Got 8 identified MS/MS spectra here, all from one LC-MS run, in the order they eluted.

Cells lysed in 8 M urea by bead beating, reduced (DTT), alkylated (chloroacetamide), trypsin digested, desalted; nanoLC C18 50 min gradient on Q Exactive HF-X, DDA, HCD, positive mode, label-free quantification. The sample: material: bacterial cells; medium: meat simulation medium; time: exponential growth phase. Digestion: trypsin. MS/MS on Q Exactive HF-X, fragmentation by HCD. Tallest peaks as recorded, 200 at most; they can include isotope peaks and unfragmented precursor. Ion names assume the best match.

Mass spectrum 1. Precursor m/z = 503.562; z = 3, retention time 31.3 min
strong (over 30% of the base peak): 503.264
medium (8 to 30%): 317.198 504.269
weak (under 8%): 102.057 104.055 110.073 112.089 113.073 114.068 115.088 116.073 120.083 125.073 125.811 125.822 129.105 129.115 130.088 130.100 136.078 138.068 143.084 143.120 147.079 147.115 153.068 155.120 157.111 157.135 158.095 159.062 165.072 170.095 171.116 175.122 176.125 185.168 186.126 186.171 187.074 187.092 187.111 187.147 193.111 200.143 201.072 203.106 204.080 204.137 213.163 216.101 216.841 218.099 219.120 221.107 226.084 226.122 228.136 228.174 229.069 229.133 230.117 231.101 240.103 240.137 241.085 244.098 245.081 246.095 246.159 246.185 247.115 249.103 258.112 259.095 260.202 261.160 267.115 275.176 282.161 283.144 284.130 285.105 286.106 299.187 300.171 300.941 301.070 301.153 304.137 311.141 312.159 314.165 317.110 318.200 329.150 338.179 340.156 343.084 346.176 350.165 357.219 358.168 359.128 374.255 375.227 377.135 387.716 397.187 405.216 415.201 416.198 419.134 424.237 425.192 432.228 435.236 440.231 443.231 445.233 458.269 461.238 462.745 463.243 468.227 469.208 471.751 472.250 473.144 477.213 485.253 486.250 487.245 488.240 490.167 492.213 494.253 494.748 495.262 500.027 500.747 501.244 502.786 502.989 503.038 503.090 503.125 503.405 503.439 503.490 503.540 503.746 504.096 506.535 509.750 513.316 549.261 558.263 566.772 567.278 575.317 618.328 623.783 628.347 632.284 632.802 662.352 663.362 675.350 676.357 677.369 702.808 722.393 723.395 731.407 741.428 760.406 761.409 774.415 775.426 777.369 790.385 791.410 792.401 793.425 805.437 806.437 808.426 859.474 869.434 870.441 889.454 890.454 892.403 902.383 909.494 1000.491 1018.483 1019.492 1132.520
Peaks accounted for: 175.122 is y1; 374.255 is y3; 618.328 is y5; 675.350 is y6; 338.179 is y6++; 774.415 is y7; 387.716 is y7++; 889.454 is y8; 445.233 is y8++; 1018.483 is y9; 509.750 is y9++; 1132.520 is y10; 566.772 is y10++; 632.284 is y11++; 246.095 is b2; 377.135 is b3; 157.111 is y1-H2O; 158.095 is y1-NH3; 301.153 is y5-NH3++; 1000.491 is y9-H2O; 500.747 is y9-H2O++; 558.263 is y10-NH3++; 623.783 is y11-NH3++; 229.069 is b2-NH3; 359.128 is b3-H2O; 218.099 is a2; 102.057 is E immonium; 104.055 is M immonium; 112.089 is R-NH3 immonium; 129.115 is R immonium; 176.125 is y1 iso1; 501.244 is y9-H2O++ iso1; 567.278 is y10++ iso1; 676.357 is y6 iso1; 775.426 is y7 iso1; 890.454 is y8 iso1; 1019.492 is y9 iso1
First choice: NMMNEDVGDEAKR
Est. probability: 98%
Mods: none | Cleavages seen: 9 of 12
Looks chimeric with: HM(+15.99)FGITER [z=2] - 285.105 is b2; 405.216 is y3; 575.317 is y5; 722.393 is y6; 869.434 is y7

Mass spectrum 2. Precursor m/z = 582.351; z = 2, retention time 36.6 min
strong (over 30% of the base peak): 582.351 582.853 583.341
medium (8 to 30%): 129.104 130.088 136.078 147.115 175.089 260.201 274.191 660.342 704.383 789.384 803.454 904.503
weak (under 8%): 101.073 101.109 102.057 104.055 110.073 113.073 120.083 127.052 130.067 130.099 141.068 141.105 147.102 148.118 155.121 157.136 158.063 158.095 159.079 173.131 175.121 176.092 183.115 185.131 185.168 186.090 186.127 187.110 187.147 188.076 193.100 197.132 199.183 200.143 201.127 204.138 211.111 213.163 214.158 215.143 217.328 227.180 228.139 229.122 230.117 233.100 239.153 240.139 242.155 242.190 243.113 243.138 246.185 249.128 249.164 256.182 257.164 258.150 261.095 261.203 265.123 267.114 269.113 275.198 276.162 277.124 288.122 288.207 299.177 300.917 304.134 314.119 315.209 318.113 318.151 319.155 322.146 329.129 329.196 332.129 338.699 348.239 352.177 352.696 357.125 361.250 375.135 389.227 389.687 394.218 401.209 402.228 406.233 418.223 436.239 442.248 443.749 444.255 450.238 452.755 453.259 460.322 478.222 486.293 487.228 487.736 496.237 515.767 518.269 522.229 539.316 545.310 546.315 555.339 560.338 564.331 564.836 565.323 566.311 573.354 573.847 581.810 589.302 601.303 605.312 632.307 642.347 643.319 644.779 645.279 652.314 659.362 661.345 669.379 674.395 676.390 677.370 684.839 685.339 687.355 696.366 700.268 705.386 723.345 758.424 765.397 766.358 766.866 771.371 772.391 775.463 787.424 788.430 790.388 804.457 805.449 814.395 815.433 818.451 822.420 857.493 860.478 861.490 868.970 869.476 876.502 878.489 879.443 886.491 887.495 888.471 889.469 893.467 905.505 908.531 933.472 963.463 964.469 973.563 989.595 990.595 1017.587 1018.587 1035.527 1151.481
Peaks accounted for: 147.115 is y1; 260.201 is y2; 361.250 is y3; 460.322 is y4; 908.531 is y8; 256.182 is b2; 442.248 is b4; 605.312 is b5; 704.383 is b6; 352.696 is b6++; 803.454 is b7; 402.228 is b7++; 904.503 is b8; 452.755 is b8++; 1017.587 is b9; 129.104 is y1-H2O; 130.088 is y1-NH3; 242.190 is y2-H2O; 239.153 is b2-NH3; 687.355 is b6-NH3; 886.491 is b8-H2O; 443.749 is b8-H2O++; 676.390 is a6; 876.502 is a8; 989.595 is a9; 582.351 is precursor++; 101.109 is K immonium; 102.057 is E immonium; 136.078 is Y immonium; 148.118 is y1 iso1; 261.203 is y2 iso1; 453.259 is b8++ iso1; 582.853 is precursor++ iso1; 705.386 is b6 iso1; 804.457 is b7 iso1; 887.495 is b8-H2O iso1; 905.505 is b8 iso1; 990.595 is a9 iso1; 1018.587 is b9 iso1
First choice: VRGEYVVTIK
Est. probability: 99%
Mods: none | Cleavages seen: 7 of 9 | Protein's organism: Brochothrix thermosphacta
Looks chimeric with: TGEILYQGER [z=2] - 159.079 is b2; 175.121 is y1; 288.122 is b3; 401.209 is b4; 652.314 is y5; 765.397 is y6; 878.489 is y7

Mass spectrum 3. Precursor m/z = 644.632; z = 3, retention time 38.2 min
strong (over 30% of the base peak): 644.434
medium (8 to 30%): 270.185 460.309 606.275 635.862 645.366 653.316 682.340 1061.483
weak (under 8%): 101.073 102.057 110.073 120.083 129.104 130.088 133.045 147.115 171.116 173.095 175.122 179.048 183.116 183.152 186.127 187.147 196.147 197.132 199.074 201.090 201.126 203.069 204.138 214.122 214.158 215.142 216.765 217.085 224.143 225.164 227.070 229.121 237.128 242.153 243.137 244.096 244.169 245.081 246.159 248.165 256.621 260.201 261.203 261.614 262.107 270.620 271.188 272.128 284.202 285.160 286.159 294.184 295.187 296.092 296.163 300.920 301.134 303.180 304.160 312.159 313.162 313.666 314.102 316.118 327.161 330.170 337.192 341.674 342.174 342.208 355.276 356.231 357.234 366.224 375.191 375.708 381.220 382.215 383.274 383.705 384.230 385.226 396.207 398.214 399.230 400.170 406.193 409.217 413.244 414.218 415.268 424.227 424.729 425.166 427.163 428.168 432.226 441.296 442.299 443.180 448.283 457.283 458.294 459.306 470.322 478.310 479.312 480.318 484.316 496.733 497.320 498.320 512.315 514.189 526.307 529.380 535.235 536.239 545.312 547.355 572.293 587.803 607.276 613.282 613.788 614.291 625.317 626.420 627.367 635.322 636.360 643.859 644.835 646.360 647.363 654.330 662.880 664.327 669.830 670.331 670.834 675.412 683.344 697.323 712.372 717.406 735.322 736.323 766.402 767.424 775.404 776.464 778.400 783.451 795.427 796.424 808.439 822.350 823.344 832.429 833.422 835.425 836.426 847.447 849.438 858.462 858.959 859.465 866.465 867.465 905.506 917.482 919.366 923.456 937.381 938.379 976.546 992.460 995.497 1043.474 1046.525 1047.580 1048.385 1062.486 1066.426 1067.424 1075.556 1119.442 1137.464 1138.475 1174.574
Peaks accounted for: 175.122 is y1; 246.159 is y2; 406.193 is y3; 535.235 is y4; 606.275 is y5; 735.322 is y6; 822.350 is y7; 937.381 is y8; 1066.426 is y9; 1137.464 is y10; 301.134 is b2; 414.218 is b3; 625.317 is b5; 313.162 is b5++; 682.340 is b6; 341.674 is b6++; 795.427 is b7; 398.214 is b7++; 866.465 is b8; 919.366 is y8-H2O; 396.207 is b3-H2O; 304.160 is b5-H2O++; 664.327 is b6-H2O; 778.400 is b7-NH3; 849.438 is b8-NH3; 242.153 is GLA internal; 285.160 is NGL internal; 316.118 is AED internal; 382.215 is LPNG internal; 102.057 is E immonium; 110.073 is H immonium; 133.045 is C(cam) immonium; 313.666 is b5++ iso1; 342.174 is b6++ iso1; 536.239 is y4 iso1; 607.276 is y5 iso1; 683.344 is b6 iso1; 736.323 is y6 iso1; 796.424 is b7 iso1; 867.465 is b8 iso1; 938.379 is y8 iso1; 1067.424 is y9 iso1; 1138.475 is y10 iso1
First choice: HYLPNGLAEDSEAEC(+57.02)AR
Est. probability: 99%
Mods: carbamidomethylation on C15 | Cleavages seen: 14 of 16 | Protein's organism: Brochothrix thermosphacta

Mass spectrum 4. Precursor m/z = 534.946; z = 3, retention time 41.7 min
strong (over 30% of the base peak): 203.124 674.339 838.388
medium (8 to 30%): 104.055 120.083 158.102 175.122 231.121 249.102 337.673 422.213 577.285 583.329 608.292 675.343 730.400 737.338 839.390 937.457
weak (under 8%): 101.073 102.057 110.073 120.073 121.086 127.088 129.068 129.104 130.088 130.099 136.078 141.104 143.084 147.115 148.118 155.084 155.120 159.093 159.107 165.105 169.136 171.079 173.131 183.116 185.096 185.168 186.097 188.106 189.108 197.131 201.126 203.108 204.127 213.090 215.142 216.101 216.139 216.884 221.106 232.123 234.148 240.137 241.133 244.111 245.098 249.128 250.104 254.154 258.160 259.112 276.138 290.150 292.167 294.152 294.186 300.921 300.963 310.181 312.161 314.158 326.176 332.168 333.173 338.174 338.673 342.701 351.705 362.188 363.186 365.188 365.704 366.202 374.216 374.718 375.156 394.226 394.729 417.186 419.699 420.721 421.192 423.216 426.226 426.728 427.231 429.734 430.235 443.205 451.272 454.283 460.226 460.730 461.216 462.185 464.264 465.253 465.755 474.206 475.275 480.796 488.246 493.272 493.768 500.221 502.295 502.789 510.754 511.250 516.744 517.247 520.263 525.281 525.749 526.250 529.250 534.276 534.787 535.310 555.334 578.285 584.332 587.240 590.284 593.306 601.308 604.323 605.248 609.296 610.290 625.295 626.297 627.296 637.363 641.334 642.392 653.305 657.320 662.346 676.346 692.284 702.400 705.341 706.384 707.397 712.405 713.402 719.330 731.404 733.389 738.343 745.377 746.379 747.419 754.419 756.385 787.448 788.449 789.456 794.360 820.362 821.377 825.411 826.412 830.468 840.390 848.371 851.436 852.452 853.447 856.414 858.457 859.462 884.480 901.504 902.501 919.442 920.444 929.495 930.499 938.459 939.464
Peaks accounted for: 175.122 is y1; 290.150 is y2; 421.192 is y3; 520.263 is y4; 577.285 is y5; 674.339 is y6; 337.673 is y6++; 745.377 is y7; 510.754 is y9++; 258.160 is b2; 454.283 is b4; 583.329 is b5; 292.167 is b5++; 730.400 is b6; 365.704 is b6++; 858.457 is b7; 429.734 is b7++; 929.495 is b8; 465.253 is b8++; 856.414 is y8-NH3; 241.133 is b2-NH3; 555.334 is a5; 702.400 is a6; 830.468 is a7; 901.504 is a8; 254.154 is PGV internal; 326.176 is PVE internal; 500.221 is PGVMD internal; 601.308 is PVEFQ internal; 101.073 is Q immonium; 102.057 is E immonium; 104.055 is M immonium; 120.083 is F immonium; 121.086 is F immonium iso1; 338.174 is y6++ iso1; 338.673 is y6++ iso2; 366.202 is b6++ iso1; 430.235 is b7++ iso1; 465.755 is b8++ iso1; 578.285 is y5 iso1; 584.332 is b5 iso1; 675.343 is y6 iso1; 676.346 is y6 iso2; 731.404 is b6 iso1; 746.379 is y7 iso1; 859.462 is b7 iso1; 902.501 is a8 iso1; 930.499 is b8 iso1
First choice: TRPVEFQAPGVMDR
Est. probability: 99%
Mods: none | Cleavages seen: 11 of 13 | Protein's organism: Brochothrix thermosphacta
Looks chimeric with: MVTEWGMSK [z=2] - 147.115 is y1; 231.121 is b2; 234.148 is y2; 332.168 is b3; 365.188 is y3; 422.213 is y4; 461.216 is b4; 608.292 is y5; 737.338 is y6; 838.388 is y7; 937.457 is y8

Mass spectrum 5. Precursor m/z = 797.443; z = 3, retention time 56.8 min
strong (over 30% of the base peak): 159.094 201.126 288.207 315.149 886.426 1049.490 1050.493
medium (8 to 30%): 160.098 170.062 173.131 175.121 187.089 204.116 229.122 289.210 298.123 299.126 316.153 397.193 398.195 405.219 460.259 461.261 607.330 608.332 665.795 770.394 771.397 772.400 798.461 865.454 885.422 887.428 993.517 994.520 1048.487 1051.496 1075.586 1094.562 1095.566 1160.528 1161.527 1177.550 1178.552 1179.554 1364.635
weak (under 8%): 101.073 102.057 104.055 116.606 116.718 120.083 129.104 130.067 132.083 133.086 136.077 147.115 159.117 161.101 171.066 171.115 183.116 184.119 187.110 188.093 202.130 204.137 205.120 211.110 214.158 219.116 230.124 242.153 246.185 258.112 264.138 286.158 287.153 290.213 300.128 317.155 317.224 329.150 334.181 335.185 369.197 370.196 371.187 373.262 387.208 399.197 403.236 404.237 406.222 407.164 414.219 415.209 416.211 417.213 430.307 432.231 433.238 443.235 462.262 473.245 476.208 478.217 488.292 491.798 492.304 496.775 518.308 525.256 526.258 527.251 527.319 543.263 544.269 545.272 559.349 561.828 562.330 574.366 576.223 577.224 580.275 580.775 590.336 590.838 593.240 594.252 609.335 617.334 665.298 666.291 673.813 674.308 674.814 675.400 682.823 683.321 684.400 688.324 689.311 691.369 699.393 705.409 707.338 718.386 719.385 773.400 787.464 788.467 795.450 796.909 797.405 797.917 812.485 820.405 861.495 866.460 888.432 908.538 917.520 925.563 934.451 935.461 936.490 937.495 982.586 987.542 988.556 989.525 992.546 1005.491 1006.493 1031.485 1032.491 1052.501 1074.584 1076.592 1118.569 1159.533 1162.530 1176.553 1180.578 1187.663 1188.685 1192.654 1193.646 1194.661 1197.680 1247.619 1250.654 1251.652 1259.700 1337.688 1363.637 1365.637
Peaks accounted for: 175.121 is y1; 373.262 is y3; 488.292 is y4; 617.334 is y5; 718.386 is y6; 865.454 is y7; 936.490 is y8; 993.517 is y9; 1094.562 is y10; 1250.654 is y12; 1337.688 is y13; 242.153 is b2; 699.393 is b6; 812.485 is b7; 925.563 is b8; 982.586 is b9; 491.798 is b9++; 527.319 is b10++; 1197.680 is b12; 795.450 is b7-NH3; 908.538 is b8-NH3; 518.308 is b10-H2O++; 561.828 is b11-H2O++; 590.336 is b12-H2O++; 101.073 is a1; 214.158 is a2; 102.057 is E immonium; 104.055 is M immonium; 120.083 is F immonium; 492.304 is b9++ iso1; 562.330 is b11-H2O++ iso1; 590.838 is b12-H2O++ iso1; 719.385 is y6 iso1; 866.460 is y7 iso1; 937.495 is y8 iso1; 994.520 is y9 iso1; 1095.566 is y10 iso1; 1251.652 is y12 iso1
First choice: QLKPTMLIGASGVTGAFTEDVVR
Est. probability: 90%
Mods: none | Cleavages seen: 17 of 22

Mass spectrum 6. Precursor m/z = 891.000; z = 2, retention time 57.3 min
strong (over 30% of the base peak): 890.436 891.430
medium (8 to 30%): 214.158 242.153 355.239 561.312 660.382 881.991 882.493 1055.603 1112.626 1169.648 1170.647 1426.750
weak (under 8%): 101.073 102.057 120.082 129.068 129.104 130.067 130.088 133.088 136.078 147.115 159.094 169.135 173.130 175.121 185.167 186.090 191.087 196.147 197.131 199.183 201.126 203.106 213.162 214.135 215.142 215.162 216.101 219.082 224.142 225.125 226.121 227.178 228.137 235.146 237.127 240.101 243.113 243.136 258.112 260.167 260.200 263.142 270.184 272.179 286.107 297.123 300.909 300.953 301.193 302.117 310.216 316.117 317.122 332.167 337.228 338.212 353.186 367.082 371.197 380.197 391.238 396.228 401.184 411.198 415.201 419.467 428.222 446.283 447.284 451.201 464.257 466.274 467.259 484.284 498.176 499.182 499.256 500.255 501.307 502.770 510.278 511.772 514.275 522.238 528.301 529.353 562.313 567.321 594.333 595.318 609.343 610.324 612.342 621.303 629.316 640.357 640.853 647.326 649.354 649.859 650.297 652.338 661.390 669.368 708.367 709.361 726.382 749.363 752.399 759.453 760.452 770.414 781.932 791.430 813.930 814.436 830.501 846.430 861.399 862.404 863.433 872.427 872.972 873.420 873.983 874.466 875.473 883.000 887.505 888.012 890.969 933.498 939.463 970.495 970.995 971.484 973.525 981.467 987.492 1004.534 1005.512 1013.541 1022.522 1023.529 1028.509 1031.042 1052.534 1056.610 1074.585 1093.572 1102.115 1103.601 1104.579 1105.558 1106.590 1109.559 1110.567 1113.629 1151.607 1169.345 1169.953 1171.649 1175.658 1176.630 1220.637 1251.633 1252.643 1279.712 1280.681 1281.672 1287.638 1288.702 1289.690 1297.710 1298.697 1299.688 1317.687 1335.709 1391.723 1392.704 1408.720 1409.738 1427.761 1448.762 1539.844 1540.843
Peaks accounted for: 147.115 is y1; 260.200 is y2; 446.283 is y3; 561.312 is y4; 660.382 is y5; 759.453 is y6; 1055.603 is y9; 528.301 is y9++; 1112.626 is y10; 1169.648 is y11; 1297.710 is y12; 649.354 is y12++; 1426.750 is y13; 1539.844 is y14; 242.153 is b2; 355.239 is b3; 484.284 is b4; 612.342 is b5; 669.368 is b6; 726.382 is b7; 1335.709 is b13; 129.104 is y1-H2O; 130.088 is y1-NH3; 1280.681 is y12-NH3; 640.357 is y12-H2O++; 224.142 is b2-H2O; 225.125 is b2-NH3; 337.228 is b3-H2O; 338.212 is b3-NH3; 466.274 is b4-H2O; 467.259 is b4-NH3; 594.333 is b5-H2O; 595.318 is b5-NH3; 652.338 is b6-NH3; 709.361 is b7-NH3; 933.498 is b9-H2O; 1004.534 is b10-H2O; 1005.512 is b10-NH3; 1103.601 is b11-H2O; 1104.579 is b11-NH3; 1317.687 is b13-H2O; 101.073 is a1; 214.158 is a2; 881.991 is precursor-H2O++; 186.090 is QG internal; 199.183 is IL-CO internal; 215.142 is LE-CO internal; 226.121 is PQ internal; 227.178 is IL internal; 240.101 is EQ-H2O internal; 243.113 is QGG internal; 243.136 is LE internal; 258.112 is EQ internal; 270.184 is AVV internal; 302.117 is DW internal; 353.186 is LEQ-H2O internal; 371.197 is LEQ internal; 396.228 is PQAV internal; 401.184 is VDW internal; 415.201 is DWI internal; 428.222 is LEQG internal; 500.255 is VVDW internal; 514.275 is VDWI internal; 610.324 is PQAVVD internal; 102.057 is E immonium; 159.094 is W immonium; 215.162 is a2 iso1; 447.284 is y3 iso1; 562.313 is y4 iso1; 649.859 is y12++ iso1; 661.390 is y5 iso1; 760.452 is y6 iso1; 882.493 is precursor-H2O++ iso1; 883.000 is precursor-H2O++ iso2; 1056.610 is y9 iso1; 1113.629 is y10 iso1; 1170.647 is y11 iso1; 1171.649 is y11 iso2; 1427.761 is y13 iso1; 1540.843 is y14 iso1
First choice: QILEQGGPQAVVDWIK
Est. probability: 99%
Mods: none | Cleavages seen: 12 of 15

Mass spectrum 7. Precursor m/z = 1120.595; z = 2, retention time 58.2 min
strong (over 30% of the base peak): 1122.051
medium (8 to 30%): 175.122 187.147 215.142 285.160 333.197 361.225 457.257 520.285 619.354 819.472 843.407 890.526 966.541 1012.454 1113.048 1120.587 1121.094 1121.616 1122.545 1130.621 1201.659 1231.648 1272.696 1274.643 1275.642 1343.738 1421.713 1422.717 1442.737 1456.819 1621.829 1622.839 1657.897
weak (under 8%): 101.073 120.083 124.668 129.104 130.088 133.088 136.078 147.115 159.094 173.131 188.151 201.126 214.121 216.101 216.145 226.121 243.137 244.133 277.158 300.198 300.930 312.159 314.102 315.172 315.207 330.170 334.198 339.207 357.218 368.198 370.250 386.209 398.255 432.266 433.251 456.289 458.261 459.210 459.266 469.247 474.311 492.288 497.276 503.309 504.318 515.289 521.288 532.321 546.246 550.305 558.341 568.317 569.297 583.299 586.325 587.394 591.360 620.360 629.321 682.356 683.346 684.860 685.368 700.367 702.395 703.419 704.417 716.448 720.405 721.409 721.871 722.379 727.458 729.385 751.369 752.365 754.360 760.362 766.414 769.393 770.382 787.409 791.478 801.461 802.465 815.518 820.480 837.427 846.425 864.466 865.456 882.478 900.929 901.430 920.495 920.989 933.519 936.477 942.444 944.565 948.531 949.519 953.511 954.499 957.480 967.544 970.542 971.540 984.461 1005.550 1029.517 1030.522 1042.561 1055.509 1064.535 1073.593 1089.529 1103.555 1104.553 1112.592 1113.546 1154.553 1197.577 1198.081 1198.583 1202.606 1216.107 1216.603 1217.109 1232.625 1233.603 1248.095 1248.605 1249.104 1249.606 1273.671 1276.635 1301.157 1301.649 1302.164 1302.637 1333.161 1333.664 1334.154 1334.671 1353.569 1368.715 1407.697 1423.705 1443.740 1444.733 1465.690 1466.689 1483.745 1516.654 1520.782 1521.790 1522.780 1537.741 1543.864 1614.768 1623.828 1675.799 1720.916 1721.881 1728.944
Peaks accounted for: 147.115 is y1; 333.197 is y2; 432.266 is y3; 503.309 is y4; 703.419 is y6; 933.519 is y8; 1274.643 is y11; 1421.713 is y12; 1520.782 is y13; 1621.829 is y14; 1720.916 is y15; 244.133 is b2; 357.218 is b3; 520.285 is b4; 619.354 is b5; 720.405 is b6; 819.472 is b7; 966.541 is b8; 954.499 is b17++; 129.104 is y1-H2O; 130.088 is y1-NH3; 226.121 is b2-H2O; 339.207 is b3-H2O; 702.395 is b6-H2O; 801.461 is b7-H2O; 948.531 is b8-H2O; 949.519 is b8-NH3; 492.288 is a4; 591.360 is a5; 791.478 is a7; 1120.587 is precursor++; 300.198 is VTV internal; 312.159 is ESI-H2O internal; 330.170 is ESI internal; 120.083 is F immonium; 136.078 is Y immonium; 159.094 is W immonium; 334.198 is y2 iso1; 521.288 is b4 iso1; 620.360 is b5 iso1; 704.417 is y6 iso1; 721.409 is b6 iso1; 802.465 is b7-H2O iso1; 820.480 is b7 iso1; 967.544 is b8 iso1; 1121.094 is precursor++ iso1; 1275.642 is y11 iso1; 1276.635 is y11 iso2; 1422.717 is y12 iso1; 1521.790 is y13 iso1; 1622.839 is y14 iso1
First choice: DKLYVTVFPEDTESIAVWK
Est. probability: 99%
Mods: none | Cleavages seen: 13 of 18 | Protein's organism: Brochothrix thermosphacta

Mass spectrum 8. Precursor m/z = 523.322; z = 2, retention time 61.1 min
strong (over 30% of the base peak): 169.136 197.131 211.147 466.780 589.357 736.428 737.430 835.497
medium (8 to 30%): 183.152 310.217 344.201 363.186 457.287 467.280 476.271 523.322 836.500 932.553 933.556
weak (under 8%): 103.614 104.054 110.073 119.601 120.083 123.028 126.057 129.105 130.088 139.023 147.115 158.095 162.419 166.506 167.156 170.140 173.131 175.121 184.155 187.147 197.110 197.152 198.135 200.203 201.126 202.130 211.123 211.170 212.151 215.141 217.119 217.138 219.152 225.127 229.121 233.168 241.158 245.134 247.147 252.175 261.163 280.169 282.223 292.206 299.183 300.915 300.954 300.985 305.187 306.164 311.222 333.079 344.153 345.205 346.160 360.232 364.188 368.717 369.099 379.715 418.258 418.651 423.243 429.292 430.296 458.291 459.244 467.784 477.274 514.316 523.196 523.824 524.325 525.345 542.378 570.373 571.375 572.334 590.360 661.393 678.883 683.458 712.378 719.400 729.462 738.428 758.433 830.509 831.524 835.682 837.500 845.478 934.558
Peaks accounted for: 175.121 is y1; 306.164 is y2; 363.186 is y3; 476.271 is y4; 589.357 is y5; 736.428 is y6; 368.717 is y6++; 835.497 is y7; 932.553 is y8; 466.780 is y8++; 211.147 is b2; 310.217 is b3; 457.287 is b4; 570.373 is b5; 683.458 is b6; 158.095 is y1-NH3; 346.160 is y3-NH3; 459.244 is y4-NH3; 572.334 is y5-NH3; 719.400 is y6-NH3; 292.206 is b3-H2O; 183.152 is a2; 282.223 is a3; 429.292 is a4; 542.378 is a5; 514.316 is precursor-H2O++; 523.322 is precursor++; 169.136 is PV-CO internal; 197.131 is PV internal; 219.152 is VF-CO internal; 233.168 is FL-CO internal; 247.147 is VF internal; 261.163 is FL internal; 344.201 is PVF internal; 360.232 is VFL internal; 104.054 is M immonium; 120.083 is F immonium; 170.140 is PV-CO internal iso1; 184.155 is a2 iso1; 198.135 is PV internal iso1; 212.151 is b2 iso1; 311.222 is b3 iso1; 345.205 is PVF internal iso1; 364.188 is y3 iso1; 430.296 is a4 iso1; 458.291 is b4 iso1; 467.280 is y8++ iso1; 467.784 is y8++ iso2; 477.274 is y4 iso1; 523.824 is precursor++ iso1; 524.325 is precursor++ iso2; 571.375 is b5 iso1; 590.360 is y5 iso1; 737.430 is y6 iso1; 738.428 is y6 iso2; 836.500 is y7 iso1; 837.500 is y7 iso2; 933.556 is y8 iso1; 934.558 is y8 iso2
First choice: LPVFLLGMR
Est. probability: 99%
Mods: none | Cleavages seen: 8 of 8